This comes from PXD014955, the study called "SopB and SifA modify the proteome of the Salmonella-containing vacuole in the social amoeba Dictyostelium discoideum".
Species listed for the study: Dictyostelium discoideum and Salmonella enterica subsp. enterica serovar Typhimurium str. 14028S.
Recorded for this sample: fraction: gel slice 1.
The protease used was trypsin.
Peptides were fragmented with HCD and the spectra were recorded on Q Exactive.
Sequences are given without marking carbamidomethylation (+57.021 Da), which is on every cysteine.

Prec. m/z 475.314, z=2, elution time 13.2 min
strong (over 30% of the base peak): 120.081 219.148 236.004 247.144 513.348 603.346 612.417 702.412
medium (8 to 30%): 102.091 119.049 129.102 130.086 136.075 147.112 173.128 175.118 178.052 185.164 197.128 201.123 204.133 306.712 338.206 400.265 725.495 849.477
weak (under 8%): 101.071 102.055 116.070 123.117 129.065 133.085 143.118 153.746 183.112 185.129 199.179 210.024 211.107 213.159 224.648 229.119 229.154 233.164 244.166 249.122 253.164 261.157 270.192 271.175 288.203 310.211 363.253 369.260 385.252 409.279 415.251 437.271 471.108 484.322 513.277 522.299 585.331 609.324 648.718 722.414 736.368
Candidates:
- (pyro)-QIIVIRPK [very high, 99%]
Elemental formula: C45H80N12O10 | Intensity explained: 31% | Backbone bonds with an ion: 6 of 7 | Species: Dictyostelium discoideum
Fragment ions: 147.112 (y1), 244.166 (y2), 400.265 (y3), 513.348 (y4), 612.417 (y5), 306.712 (y5²⁺), 725.495 (y6), 363.253 (y6²⁺), 338.206 (b3), 437.271 (b4), 129.102 (y1-H2O), 130.086 (y1-NH3), 197.128 (a2), 310.211 (a3), 409.279 (a4), 369.260 (VIR internal), 101.071 (imm(Q))